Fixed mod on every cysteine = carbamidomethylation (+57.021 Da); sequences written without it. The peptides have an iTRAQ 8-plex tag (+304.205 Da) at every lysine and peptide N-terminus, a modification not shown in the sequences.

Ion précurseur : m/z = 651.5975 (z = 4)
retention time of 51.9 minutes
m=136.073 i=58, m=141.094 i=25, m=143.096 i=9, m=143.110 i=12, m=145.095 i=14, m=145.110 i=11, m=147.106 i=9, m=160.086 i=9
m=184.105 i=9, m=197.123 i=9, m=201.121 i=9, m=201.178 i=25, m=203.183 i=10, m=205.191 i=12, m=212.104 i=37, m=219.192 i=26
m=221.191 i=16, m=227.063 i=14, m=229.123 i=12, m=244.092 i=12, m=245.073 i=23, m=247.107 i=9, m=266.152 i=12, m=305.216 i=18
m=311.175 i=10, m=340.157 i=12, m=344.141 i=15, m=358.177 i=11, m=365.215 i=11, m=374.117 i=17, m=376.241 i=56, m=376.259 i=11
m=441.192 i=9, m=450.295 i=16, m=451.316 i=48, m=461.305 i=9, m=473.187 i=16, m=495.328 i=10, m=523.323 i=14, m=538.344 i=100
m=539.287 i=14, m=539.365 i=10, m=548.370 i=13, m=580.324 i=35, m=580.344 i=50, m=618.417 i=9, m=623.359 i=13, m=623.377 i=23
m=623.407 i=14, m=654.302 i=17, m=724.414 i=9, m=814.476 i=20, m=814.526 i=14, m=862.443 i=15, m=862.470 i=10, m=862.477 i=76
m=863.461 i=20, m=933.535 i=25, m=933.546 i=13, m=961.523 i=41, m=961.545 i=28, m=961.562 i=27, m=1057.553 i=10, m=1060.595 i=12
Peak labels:
- y_2, 538.344
- imm. Y, 136.073
- b_3, 580.344
- y_1, 451.316
- b_7, 961.545
- internal-EDE, 374.117
- internal-VEDE, 473.187
- b_2, 523.323
- a_7, 933.546
- b_8, 1060.595
- a_2, 495.328
- b_6, 862.470
Putative peptide: AFGAPNVVEDEIDQYLSK
Conf.: 90%
Competing matches: -
Chemical formula: C103[13C]14H183N27[15N]2O37
Mass error: -5.0 ppm
Bonds covered: 7 of 17
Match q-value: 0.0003
Protein match: Nuclear protein localization protein 4 homolog (Nploc4, P60670)
Protein positions: 99-116

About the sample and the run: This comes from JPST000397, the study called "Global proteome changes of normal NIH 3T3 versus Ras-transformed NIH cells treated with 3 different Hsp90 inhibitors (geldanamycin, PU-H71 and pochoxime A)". The sample comes from Mus musculus. Experimental condition: material: cultured fibroblast cells; time: 24 h treatment; medium: DMEM with 10% fetal bovine serum; mixed in run: normal NIH-3T3 and Ras-transformed NIH-3T3 cells treated with vehicle (DMSO), geldanamycin, PU-H71 or pochoxime A. Peptides were generated by digestion with trypsin. MS/MS acquired on TripleTOF 5600.